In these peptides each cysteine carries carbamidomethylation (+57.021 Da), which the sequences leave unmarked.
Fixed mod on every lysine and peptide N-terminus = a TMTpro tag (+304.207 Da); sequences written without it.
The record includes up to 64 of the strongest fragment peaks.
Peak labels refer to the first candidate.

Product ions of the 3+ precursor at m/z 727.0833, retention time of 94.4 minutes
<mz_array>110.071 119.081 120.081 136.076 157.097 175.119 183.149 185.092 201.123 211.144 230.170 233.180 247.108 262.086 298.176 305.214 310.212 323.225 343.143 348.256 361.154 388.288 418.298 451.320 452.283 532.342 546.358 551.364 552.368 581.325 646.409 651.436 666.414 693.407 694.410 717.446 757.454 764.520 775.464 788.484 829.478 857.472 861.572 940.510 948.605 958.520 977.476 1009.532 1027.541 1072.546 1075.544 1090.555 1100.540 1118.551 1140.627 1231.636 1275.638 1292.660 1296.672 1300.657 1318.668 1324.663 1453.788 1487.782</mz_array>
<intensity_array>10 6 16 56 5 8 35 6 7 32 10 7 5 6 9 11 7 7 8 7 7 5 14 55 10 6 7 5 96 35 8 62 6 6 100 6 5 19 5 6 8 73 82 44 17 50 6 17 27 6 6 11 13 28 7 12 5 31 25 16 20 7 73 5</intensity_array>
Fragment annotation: 120.081 [imm. F]; 136.076 [imm. Y]; 157.097 [int. SP-CO]; 183.149 [int. PL-CO]; 185.092 [int. SP]; 201.123 [int. LS]; 211.144 [int. PL]; 262.086 [int. TC]; 298.176 [int. LSP]; 305.214 [whole tag]; 310.212 [int. PLV]; 343.143 [int. CLS-H2O]; 361.154 [int. CLS]; 451.320 [y1]; 452.283 [b1]; 552.368 [y2]; 581.325 [b2]; 651.436 [y3]; 666.414 [a3]; 694.410 [b3]; 764.520 [y4]; 829.478 [a4]; 857.472 [b4]; 861.572 [y5]; 940.510 [b5-H2O]; 948.605 [y6]; 958.520 [b5]; 1090.555 [a6]; 1100.540 [b6-H2O]; 1118.551 [b6]; 1231.636 [b7]; 1300.657 [b8-H2O]; 1318.668 [b8]
Best hit: FELYTCLSPLVTK
Match confidence: almost certain
Matched intensity: 74% | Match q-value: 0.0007 | Observed mass: 2178.228 Da

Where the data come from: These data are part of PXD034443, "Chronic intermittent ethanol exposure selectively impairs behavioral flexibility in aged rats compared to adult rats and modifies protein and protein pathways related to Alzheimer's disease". Source organism: Rattus norvegicus. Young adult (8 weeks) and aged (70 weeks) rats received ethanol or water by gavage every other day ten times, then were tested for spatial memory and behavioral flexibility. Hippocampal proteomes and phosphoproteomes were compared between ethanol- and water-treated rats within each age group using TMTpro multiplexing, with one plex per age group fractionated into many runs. Recorded for this sample: material: hippocampus; time: aged (70 weeks old at start); tmt mix: ethanol gavage and water gavage rats; fraction: 19. Digestion of the proteins employed trypsin. Acquired on Q Exactive HF.